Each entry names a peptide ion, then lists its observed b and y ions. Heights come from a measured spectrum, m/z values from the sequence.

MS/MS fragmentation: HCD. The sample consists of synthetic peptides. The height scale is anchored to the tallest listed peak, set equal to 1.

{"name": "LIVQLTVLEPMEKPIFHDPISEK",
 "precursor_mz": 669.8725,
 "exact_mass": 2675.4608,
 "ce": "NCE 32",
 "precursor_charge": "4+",
 "peaks": [[147.113, 0.100, "y_1"], [227.175, 0.460, "b_2"], [276.155, 0.020, "y_2"], [326.244, 0.050, "b_3"], [363.187, 0.130, "y_3"], [413.209, 0.050, "y_7²⁺"], [454.302, 0.080, "b_4"], [556.620, 0.240, "y_14³⁺"], [567.386, 0.040, "b_5"], [573.324, 0.540, "y_5"], [591.811, 0.090, "y_10²⁺"], [599.634, 0.030, "y_15³⁺"], [655.859, 0.100, "y_11²⁺"], [668.434, 0.030, "b_6"], [688.351, 0.130, "y_6"], [704.034, 0.020, "y_18³⁺"], [720.380, 0.070, "y_12²⁺"], [767.503, 0.020, "b_7"], [785.900, 0.090, "y_13²⁺"], [825.410, 0.130, "y_7"], [834.427, 1.000, "y_14²⁺"], [898.948, 0.130, "y_15²⁺"], [955.490, 0.280, "y_16²⁺"], [972.479, 0.090, "y_8"], [1005.024, 0.140, "y_17²⁺"], [1055.548, 0.170, "y_18²⁺"], [1085.563, 0.020, "y_9"], [1112.090, 0.150, "y_19²⁺"], [1182.615, 0.410, "y_10"], [1310.710, 0.060, "y_11"], [1667.846, 0.050, "y_14"]]}

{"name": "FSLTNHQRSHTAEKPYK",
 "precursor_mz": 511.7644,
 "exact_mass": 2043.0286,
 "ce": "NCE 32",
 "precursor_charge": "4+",
 "peaks": [[147.113, 0.100, "y_1"], [235.108, 0.120, "b_2"], [310.176, 0.030, "y_2"], [403.535, 0.020, "b_10³⁺"], [407.229, 0.120, "y_3"], [418.729, 0.020, "y_7²⁺"], [487.259, 0.020, "y_8²⁺"], [494.592, 0.060, "y_12³⁺"], [530.775, 0.020, "y_9²⁺"], [532.606, 0.040, "y_13³⁺"], [535.324, 0.030, "y_4"], [566.289, 0.330, "y_14³⁺"], [603.983, 0.530, "y_15³⁺"], [608.825, 0.030, "y_10²⁺"], [632.994, 0.980, "y_16³⁺"], [633.315, 1.000, "b_16³⁺"], [664.366, 0.040, "y_5"], [672.855, 0.080, "y_11²⁺"], [735.404, 0.050, "y_6"], [741.384, 0.070, "y_12²⁺"], [755.363, 0.030, "b_13²⁺"], [798.406, 0.070, "y_13²⁺"], [819.411, 0.020, "b_14²⁺"], [836.451, 0.060, "y_7"], [848.929, 0.090, "y_14²⁺"]]}

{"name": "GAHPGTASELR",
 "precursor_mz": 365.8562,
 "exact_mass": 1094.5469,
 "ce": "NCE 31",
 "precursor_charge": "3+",
 "peaks": [[129.066, 0.030, "b_2"], [175.119, 0.560, "y_1"], [266.125, 0.580, "b_3"], [288.203, 1.000, "y_2"], [417.246, 0.420, "y_3"], [420.199, 0.150, "b_5"], [504.278, 1.000, "y_4"], [521.247, 0.180, "b_6"], [575.315, 0.210, "y_5"], [592.284, 0.120, "b_7"]]}

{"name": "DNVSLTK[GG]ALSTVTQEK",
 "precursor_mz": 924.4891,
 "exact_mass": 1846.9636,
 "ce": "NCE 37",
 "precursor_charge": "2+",
 "peaks": [[147.113, 0.080, "y_1"], [230.077, 1.000, "b_2"], [276.155, 0.110, "y_2"], [329.146, 0.310, "b_3"], [404.214, 0.060, "y_3"], [416.178, 0.170, "b_4"], [505.262, 0.430, "y_4"], [604.330, 0.130, "y_5"], [630.309, 0.060, "b_6"], [660.362, 0.060, "y_11²⁺"], [705.378, 0.190, "y_6"], [792.410, 0.390, "y_7"], [905.494, 0.300, "y_8"], [976.531, 0.490, "y_9"], [1218.669, 0.160, "y_10"], [1319.717, 0.190, "y_11"], [1519.833, 0.100, "y_13"]]}

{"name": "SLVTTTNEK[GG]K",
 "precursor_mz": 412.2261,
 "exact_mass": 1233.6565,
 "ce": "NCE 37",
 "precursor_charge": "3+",
 "peaks": [[147.113, 0.370, "y_1"], [201.123, 1.000, "b_2"], [300.192, 0.050, "b_3"], [367.196, 0.040, "y_5²⁺"], [389.251, 0.820, "y_2"], [518.293, 0.230, "y_3"], [632.336, 0.360, "y_4"], [733.384, 0.330, "y_5"], [834.432, 0.220, "y_6"], [935.479, 0.100, "y_7"]]}

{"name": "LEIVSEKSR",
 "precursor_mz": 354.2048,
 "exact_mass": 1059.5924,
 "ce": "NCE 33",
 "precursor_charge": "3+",
 "peaks": [[175.119, 0.090, "y_1"], [243.134, 0.170, "b_2"], [262.151, 0.080, "y_2"], [303.664, 0.160, "y_5²⁺"], [353.198, 0.120, "y_6²⁺"], [390.246, 0.210, "y_3"], [409.740, 0.020, "y_7²⁺"], [519.289, 0.150, "y_4"], [606.321, 1.000, "y_5"], [705.389, 0.580, "y_6"]]}

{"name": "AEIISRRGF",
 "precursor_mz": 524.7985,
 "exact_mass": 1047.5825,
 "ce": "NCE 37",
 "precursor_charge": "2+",
 "peaks": [[201.087, 1.000, "b_2"], [314.171, 0.333, "b_3"], [368.217, 0.074, "y_6²⁺"], [379.209, 0.111, "y_3"], [413.748, 0.111, "b_7²⁺"], [424.759, 0.741, "y_7²⁺"], [442.259, 0.148, "b_8²⁺"], [489.280, 0.111, "y_8²⁺"], [622.342, 0.074, "y_5"], [735.426, 0.111, "y_6"], [848.510, 0.037, "y_7"]]}

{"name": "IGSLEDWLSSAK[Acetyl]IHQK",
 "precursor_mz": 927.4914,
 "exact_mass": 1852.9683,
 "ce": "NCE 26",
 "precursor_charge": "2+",
 "peaks": [[147.113, 0.030, "y_1"], [258.145, 0.150, "b_3"], [275.171, 0.120, "y_2"], [371.229, 0.040, "b_4"], [412.230, 0.340, "y_3"], [500.271, 0.050, "b_5"], [525.314, 0.180, "y_4"], [615.298, 0.210, "b_6"], [677.859, 0.040, "y_11²⁺"], [695.420, 0.150, "y_5"], [742.381, 0.060, "y_12²⁺"], [766.457, 0.190, "y_6"], [801.378, 0.270, "b_7"], [842.439, 0.150, "y_14²⁺"], [853.489, 0.330, "y_7"], [854.439, 0.110, "b_15²⁺"], [870.949, 0.190, "y_15²⁺"], [914.462, 0.170, "b_8"], [940.521, 1.000, "y_8"], [1053.605, 0.520, "y_9"], [1239.684, 0.380, "y_10"], [1354.711, 0.340, "y_11"], [1442.753, 0.060, "b_13"], [1483.754, 0.160, "y_12"], [1579.812, 0.050, "b_14"]]}

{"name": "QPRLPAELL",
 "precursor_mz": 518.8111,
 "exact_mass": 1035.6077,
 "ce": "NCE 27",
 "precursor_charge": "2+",
 "peaks": [[132.102, 0.341, "y_1"], [245.186, 0.432, "y_2"], [396.722, 0.102, "b_7²⁺"], [453.264, 0.216, "b_8²⁺"], [495.304, 0.034, "b_4"], [542.318, 0.045, "y_5"], [663.394, 0.068, "b_6"], [792.436, 1.000, "b_7"], [905.520, 0.284, "b_8"], [908.556, 0.011, "y_8"]]}